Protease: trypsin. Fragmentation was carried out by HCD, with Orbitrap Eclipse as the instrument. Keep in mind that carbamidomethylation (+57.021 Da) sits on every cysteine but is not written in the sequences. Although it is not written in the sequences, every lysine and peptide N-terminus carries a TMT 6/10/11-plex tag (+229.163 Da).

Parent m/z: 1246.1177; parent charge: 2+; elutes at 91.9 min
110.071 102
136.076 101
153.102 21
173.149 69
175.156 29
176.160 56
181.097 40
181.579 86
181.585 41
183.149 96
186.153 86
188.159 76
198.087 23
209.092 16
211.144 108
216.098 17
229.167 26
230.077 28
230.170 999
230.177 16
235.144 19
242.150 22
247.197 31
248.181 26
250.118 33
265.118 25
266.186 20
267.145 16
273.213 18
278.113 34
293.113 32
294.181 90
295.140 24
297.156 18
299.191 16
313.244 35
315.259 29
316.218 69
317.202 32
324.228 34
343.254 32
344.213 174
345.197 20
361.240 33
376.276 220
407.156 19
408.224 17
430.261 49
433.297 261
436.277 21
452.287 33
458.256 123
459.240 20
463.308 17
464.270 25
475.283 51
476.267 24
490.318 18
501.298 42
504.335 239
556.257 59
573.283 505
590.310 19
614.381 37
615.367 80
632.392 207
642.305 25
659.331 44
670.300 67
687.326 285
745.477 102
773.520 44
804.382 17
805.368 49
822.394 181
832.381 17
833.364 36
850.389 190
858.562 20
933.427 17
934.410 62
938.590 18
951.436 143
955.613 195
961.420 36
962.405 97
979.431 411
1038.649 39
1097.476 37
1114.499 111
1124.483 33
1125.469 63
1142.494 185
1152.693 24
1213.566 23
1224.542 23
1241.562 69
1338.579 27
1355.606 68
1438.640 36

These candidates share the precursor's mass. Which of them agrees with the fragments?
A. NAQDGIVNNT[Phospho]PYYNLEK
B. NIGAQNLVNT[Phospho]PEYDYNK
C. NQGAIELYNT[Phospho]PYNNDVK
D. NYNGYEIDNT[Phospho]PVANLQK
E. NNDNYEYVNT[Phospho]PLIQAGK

Answer: E
Matched b and y ion counts: 2 for A, 4 for B, 3 for C, 4 for D and 16 for E.

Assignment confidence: confident
Peaks accounted for: 136.076 = immonium Y, 183.149 = int PL-CO, 211.144 = int PL, 230.077 = int ND, 230.170 = whole tag, 242.150 = int IQ, 250.118 = int NY-CO, 265.118 = int YE-CO, 278.113 = int NY, 293.113 = int YE, 316.218 = a1, 324.228 = int PLI, 344.213 = b1, 376.276 = y1, 407.156 = int NYE, 430.261 = a2, 433.297 = y2, 452.287 = int PLIQ, 458.256 = b2, 504.335 = y3, 556.257 = b3-NH3, 573.283 = b3, 614.381 = y4-H2O, 615.367 = y4-NH3, 632.392 = y4, 659.331 = a4, 670.300 = b4-NH3, 687.326 = b4, 745.477 = y5, 822.394 = a5, 832.381 = b5-H2O, 833.364 = b5-NH3, 850.389 = b5, 858.562 = y6, 938.590 = y7-NH3, 951.436 = a6, 955.613 = y7, 961.420 = b6-H2O, 962.405 = b6-NH3, 979.431 = b6, 1038.649 = y8-H3PO4, 1114.499 = a7, 1124.483 = b7-H2O, 1125.469 = b7-NH3, 1142.494 = b7, 1152.693 = y9-H3PO4, 1213.566 = a8, 1224.542 = b8-NH3, 1241.562 = b8, 1338.579 = b9-NH3, 1355.606 = b9, 1438.640 = b10-H3PO4